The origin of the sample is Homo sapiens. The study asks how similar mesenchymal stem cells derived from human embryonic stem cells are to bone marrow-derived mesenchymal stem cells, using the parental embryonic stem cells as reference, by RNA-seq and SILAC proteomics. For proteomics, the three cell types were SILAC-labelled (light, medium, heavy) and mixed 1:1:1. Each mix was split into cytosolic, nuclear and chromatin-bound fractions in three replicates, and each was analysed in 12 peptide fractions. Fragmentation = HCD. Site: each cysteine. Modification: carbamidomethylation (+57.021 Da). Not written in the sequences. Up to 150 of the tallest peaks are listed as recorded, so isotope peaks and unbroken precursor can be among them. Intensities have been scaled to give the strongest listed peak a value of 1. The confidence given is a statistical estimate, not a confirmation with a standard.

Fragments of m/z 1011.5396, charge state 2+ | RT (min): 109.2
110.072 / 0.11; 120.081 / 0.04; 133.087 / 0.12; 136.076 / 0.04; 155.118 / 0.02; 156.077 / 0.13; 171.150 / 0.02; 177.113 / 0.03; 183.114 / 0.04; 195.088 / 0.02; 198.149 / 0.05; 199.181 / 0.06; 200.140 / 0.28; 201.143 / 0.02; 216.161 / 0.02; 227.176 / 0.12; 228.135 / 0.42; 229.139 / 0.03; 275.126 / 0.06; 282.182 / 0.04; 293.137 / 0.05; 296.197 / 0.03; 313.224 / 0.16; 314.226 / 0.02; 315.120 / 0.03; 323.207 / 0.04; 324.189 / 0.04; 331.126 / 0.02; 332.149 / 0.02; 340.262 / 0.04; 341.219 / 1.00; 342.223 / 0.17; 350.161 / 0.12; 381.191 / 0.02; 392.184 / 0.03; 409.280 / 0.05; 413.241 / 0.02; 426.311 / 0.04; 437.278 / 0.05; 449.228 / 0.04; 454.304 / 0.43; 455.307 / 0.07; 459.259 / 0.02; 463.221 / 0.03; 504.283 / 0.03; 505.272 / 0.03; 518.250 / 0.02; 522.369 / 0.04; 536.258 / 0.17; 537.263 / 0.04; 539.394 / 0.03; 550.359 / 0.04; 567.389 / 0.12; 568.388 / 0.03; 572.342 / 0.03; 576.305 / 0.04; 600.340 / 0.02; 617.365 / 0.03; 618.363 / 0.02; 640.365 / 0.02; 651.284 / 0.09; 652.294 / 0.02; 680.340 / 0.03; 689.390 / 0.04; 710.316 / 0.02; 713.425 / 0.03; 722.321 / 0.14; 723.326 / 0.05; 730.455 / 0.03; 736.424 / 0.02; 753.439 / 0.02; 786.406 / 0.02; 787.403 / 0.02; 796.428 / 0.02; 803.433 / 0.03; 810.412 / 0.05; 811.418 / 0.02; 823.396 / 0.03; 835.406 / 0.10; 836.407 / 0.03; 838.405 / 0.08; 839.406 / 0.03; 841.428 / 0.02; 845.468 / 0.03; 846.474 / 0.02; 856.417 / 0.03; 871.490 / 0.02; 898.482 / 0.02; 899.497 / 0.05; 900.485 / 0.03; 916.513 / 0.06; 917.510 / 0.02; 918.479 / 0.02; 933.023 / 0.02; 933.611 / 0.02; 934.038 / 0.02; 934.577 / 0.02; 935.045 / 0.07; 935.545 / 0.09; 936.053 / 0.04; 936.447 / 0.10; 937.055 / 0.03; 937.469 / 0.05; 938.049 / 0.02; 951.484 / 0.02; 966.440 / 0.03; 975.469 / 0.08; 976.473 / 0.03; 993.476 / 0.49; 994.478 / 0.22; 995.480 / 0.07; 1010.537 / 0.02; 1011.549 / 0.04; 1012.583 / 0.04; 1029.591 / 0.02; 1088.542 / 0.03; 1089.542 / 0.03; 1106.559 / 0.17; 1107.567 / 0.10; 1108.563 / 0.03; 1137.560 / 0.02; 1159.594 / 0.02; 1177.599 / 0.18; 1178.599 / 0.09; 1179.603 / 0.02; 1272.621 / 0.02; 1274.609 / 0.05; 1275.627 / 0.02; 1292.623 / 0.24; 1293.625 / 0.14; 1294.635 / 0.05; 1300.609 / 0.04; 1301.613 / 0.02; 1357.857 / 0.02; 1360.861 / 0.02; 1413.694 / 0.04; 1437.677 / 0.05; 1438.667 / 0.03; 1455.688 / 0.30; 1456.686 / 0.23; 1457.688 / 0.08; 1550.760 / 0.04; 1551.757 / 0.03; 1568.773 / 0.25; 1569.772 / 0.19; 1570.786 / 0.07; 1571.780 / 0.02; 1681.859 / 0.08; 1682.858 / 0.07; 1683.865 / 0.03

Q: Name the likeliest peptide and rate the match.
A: NLLILYDAIGTLADSVGHH, very high, 99%

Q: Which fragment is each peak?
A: y1 = 156.077 | y2 = 293.137 | y3 = 350.161 | y4 = 449.228 | y5 = 536.258 | y6 = 651.284 | y7 = 722.321 | y8 = 835.406 | y9 = 936.447 | y10 = 993.476 | y11 = 1106.559 | y12 = 1177.599 | y13 = 1292.623 | y14 = 1455.688 | y15 = 1568.773 | y16 = 1681.859 | y16^2 = 841.428 | b2 = 228.135 | b3 = 341.219 | b4 = 454.304 | b5 = 567.389 | b6 = 730.455 | b7 = 845.468 | b8 = 916.513 | b9 = 1029.591 | y2-H2O = 275.126 | y3-H2O = 332.149 | y5-H2O = 518.250 | y10-H2O = 975.469 | y11-H2O = 1088.542 | y12-H2O = 1159.594 | y13-H2O = 1274.609 | y14-H2O = 1437.677 | y15-H2O = 1550.760 | b3-H2O = 323.207 | b3-NH3 = 324.189 | b4-NH3 = 437.278 | b5-NH3 = 550.359 | b6-NH3 = 713.425 | b8-NH3 = 899.497 | a2 = 200.140 | a3 = 313.224 | a4 = 426.311 | a5 = 539.394 | int. GH = 195.088 | int. LL-CO = 199.181 | int. LL = 227.176 | int. LLI = 340.262 | int. SVGH = 381.191 | int. LYD = 392.184 | int. LYDA = 463.221 | imm H = 110.072 | imm Y = 136.076 | a2 iso1 = 201.143 | b2 iso1 = 229.139 | a3 iso1 = 314.226 | b3 iso1 = 342.223 | b4 iso1 = 455.307 | y5 iso1 = 537.263 | b5 iso1 = 568.388 | y7 iso1 = 723.326 | y8 iso1 = 836.407 | b7 iso1 = 846.474 | b8 iso1 = 917.510 | y10-H2O iso1 = 976.473 | y10 iso1 = 994.478 | y10 iso2 = 995.480 | y11-H2O iso1 = 1089.542 | y11 iso1 = 1107.567 | y11 iso2 = 1108.563 | y12 iso1 = 1178.599 | y12 iso2 = 1179.603 | y13 iso1 = 1293.625 | y13 iso2 = 1294.635 | y14 iso1 = 1456.686 | y14 iso2 = 1457.688 | y15-H2O iso1 = 1551.757 | y15 iso1 = 1569.772 | y15 iso2 = 1570.786 | y15 iso3 = 1571.780 | y16 iso1 = 1682.858 | y16 iso2 = 1683.865

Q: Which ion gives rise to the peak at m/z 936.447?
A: m/z 936.447 represents y9, namely the last 9 residues (TLADSVGHH), charge 1+.

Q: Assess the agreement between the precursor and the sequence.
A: From the calculated m/z, 1011.5364, an error of +3.2 ppm follows.